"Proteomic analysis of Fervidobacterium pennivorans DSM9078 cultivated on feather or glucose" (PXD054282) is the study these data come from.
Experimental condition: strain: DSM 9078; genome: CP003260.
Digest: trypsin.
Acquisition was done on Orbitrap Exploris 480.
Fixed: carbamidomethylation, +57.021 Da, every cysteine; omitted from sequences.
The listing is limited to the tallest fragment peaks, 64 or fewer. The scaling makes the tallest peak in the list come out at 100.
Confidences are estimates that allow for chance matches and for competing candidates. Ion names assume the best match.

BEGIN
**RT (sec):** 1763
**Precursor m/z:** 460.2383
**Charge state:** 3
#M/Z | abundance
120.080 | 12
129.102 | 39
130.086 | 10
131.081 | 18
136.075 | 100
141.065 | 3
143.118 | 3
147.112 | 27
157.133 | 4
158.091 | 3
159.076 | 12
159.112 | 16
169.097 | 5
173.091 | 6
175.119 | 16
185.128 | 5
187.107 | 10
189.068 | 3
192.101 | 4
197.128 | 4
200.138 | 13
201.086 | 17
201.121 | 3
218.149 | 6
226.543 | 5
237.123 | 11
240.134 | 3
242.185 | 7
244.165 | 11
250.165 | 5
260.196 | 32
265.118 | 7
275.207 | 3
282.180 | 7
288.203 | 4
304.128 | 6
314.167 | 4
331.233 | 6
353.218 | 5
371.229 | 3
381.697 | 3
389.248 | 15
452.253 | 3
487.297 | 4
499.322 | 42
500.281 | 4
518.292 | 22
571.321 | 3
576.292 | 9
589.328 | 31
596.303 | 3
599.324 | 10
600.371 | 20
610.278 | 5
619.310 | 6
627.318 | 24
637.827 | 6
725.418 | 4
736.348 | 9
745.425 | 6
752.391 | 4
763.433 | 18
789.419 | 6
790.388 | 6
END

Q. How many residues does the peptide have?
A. 11 residues long.

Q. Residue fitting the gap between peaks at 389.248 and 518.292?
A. The observed gap, 129.044, agrees with the residue mass of glutamate (E), 129.043.

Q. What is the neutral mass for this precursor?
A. The neutral mass is 1377.693 Da, from (m/z − 1.00728) × 3.

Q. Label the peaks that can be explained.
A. y1 (175.12), y2 (288.20), y3 (389.25), y4 (518.29), y5 (589.33), y6 (752.39), y9^2 (576.29), b5 (627.32), b5^2 (314.17), b6 (790.39), y1-NH3 (158.09), y4-H2O (500.28), y5-H2O (571.32), a2 (200.14), a5 (599.32), Imm-Y (136.08)

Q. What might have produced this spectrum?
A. NIRNEYAETLR
Estimated probability: 0.99
Next best: none

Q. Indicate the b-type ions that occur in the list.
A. b5 and b6.

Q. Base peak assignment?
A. m/z 136.075 is due to Imm-Y, that is, the immonium ion of tyrosine.